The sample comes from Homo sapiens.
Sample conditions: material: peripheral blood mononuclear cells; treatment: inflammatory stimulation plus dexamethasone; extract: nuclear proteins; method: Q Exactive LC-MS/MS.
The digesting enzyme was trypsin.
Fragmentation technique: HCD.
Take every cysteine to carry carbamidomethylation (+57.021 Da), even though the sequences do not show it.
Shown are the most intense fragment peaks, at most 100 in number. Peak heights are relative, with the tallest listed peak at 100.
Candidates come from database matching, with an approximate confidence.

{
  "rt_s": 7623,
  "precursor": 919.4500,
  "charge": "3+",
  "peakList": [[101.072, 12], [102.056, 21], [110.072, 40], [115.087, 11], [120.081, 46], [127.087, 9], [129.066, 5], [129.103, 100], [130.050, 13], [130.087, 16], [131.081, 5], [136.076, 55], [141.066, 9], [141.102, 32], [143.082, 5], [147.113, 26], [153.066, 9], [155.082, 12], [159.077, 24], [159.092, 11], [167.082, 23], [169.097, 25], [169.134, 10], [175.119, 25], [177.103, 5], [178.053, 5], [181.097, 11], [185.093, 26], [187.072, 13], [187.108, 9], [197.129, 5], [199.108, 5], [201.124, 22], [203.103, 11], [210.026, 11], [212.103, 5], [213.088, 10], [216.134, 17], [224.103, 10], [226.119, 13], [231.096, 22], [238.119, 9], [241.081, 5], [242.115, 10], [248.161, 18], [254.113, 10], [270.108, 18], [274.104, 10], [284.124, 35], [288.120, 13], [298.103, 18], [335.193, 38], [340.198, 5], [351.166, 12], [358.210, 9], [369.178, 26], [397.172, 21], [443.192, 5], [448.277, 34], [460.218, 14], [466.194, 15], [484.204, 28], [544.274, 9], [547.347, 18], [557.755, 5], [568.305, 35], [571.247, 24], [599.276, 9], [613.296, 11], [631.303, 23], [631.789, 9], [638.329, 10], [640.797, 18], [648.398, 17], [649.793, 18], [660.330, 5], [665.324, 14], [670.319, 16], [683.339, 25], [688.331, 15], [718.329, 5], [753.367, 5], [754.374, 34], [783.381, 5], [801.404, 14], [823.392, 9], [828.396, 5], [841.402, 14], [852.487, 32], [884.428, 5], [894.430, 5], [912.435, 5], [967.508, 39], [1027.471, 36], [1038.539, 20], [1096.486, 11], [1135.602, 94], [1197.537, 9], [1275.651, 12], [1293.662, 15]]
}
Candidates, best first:
1. QGEVSKAASADSTTEGTPADGFTVLSTK picked at isotope +1 (probable)
Modifications: none
Formula: C115H187N31O47
Share of listed intensity explained: 51%
Precursor neutral mass: 2755.328 Da (M+1 peak)
Order not fixed by the main ion series: Q1-E15, G16-T17, G21-F22
Peak labels:
147.113  y1
248.161  y2
335.193  y3
448.277  y4
547.347  y5
648.398  y6
852.487  y8
967.508  y9
1038.539  y10
1135.602  y11
568.305  y11++
1293.662  y13
129.103  y1-H2O
130.087  y1-NH3
159.092  y3-H2O++
1275.651  y13-H2O
638.329  y13-H2O++
298.103  b3-NH3
397.172  b4-NH3
484.204  b5-NH3
683.339  b7-NH3
754.374  b8-NH3
841.402  b9-NH3
912.435  b10-NH3
1027.471  b11-NH3
557.755  b12-NH3++
1096.486  b23-NH3++
101.072  a1
270.108  int(TEG-H2O)
274.104  int(SAD)
284.124  int(PAD)
288.120  int(TEG)
358.210  int(SKAA)
102.056  Imm-E
120.081  Imm-F